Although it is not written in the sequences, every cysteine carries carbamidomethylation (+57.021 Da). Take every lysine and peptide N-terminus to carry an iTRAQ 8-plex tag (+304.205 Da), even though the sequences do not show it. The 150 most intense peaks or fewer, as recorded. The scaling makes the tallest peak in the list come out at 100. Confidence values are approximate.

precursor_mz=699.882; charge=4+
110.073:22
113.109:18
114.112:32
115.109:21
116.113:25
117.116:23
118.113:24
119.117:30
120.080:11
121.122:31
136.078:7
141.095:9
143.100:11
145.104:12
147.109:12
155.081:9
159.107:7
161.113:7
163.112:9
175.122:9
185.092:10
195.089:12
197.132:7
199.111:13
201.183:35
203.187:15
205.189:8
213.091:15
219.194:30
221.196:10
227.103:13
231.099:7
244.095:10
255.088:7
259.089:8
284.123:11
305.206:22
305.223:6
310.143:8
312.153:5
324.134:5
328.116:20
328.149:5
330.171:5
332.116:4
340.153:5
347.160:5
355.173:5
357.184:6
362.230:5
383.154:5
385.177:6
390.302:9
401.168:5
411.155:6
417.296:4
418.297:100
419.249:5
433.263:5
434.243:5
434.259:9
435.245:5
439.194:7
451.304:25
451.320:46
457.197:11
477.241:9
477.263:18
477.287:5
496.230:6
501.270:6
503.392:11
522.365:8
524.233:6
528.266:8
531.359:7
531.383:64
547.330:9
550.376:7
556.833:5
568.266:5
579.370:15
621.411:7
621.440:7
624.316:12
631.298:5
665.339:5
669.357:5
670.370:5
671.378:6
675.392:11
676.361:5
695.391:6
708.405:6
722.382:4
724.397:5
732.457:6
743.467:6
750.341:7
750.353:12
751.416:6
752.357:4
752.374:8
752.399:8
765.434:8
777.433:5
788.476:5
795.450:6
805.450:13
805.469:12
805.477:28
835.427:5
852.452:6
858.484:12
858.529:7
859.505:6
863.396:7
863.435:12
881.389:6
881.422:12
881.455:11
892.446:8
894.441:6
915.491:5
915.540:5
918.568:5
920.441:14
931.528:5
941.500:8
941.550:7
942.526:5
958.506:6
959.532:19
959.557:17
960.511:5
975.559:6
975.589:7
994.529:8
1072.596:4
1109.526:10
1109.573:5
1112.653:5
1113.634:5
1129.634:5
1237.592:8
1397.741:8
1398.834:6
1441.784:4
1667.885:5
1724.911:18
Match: ILPDDTLGPETEVHGLPEGAK - 0.99
Molecular formula: C110[13C]14H202N30[15N]2O40; Calculated monoisotopic mass: 2795.5166 Da; Explained intensity: 39%; From protein: Probable glutamyl endopeptidase, chloroplastic (Ahy_A06g027117, A0A445CMP0); Residues: 232-252; Organism: Arachis hypogaea; Observed mass: 2795.499 Da; Residues the ladder does not order: P3-D4, P9-E10, T11-V13
Annotated peaks:
451.320	y1+
522.365	y2+
579.370	y3+
708.405	y4+
805.469	y5+
918.568	y6+
975.589	y7+
1112.653	y8+
556.833	y8++
1441.784	y11+
1667.885	y13+
1724.911	y14+
418.297	b1+
531.383	b2+
743.467	b4+
858.484	b5+
959.532	b6+
1129.634	b8+
1109.573	b18++
390.302	a1+
503.392	a2+
695.391	p-H2O++++
284.123	int. GPE
328.116	int. PDD
328.149	int. PET
110.073	imm H
113.109	reporter ion
114.112	reporter ion
115.109	reporter ion
116.113	reporter ion
117.116	reporter ion
118.113	reporter ion
119.117	reporter ion
121.122	reporter ion

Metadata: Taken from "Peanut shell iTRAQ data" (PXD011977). The specimen is from Arachis hypogaea. Proteomic identification and quantitation of peanut shells under different treatment conditions. Samples were iTRAQ-labelled, pooled into two multiplexed sets, and each set was separated into high-pH reversed-phase fractions analysed by LC-MS/MS. Recorded for this sample: run type: fraction series; material: shell; extract: high-pH reversed-phase peptide fraction; itraq channels: mixed treatment conditions. enzyme=trypsin. Note that the instrument was TripleTOF 5600.